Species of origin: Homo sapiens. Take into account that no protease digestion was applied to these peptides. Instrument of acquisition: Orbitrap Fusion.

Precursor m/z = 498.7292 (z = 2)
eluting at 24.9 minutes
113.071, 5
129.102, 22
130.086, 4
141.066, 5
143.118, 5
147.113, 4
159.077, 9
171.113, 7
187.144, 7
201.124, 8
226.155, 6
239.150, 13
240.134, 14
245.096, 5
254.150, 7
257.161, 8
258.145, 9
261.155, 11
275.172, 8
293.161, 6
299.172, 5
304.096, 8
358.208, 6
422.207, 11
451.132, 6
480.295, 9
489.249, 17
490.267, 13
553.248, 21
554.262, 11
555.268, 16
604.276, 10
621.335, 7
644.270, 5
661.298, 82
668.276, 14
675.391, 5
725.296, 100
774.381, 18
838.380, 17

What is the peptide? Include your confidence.
1. GTIGDMM[Oxidation]QK	95%

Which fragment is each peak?
  129.10 y1-H2O
  130.09 y1-NH3
  141.07 b2-H2O
  147.11 y1
  159.08 b2
  254.15 b3-H2O
  257.16 y2-H2O
  258.15 y2-NH3
  275.17 y2
  304.10 int. GDM
  358.21 y3-CH4SO
  422.21 y3
  451.13 int. GDMM[Oxidation]
  489.25 y4-CH4SO
  553.25 y4
  604.28 y5-CH4SO
  661.30 y6-CH4SO
  668.28 y5
  725.30 y6
  774.38 y7-CH4SO
  838.38 y7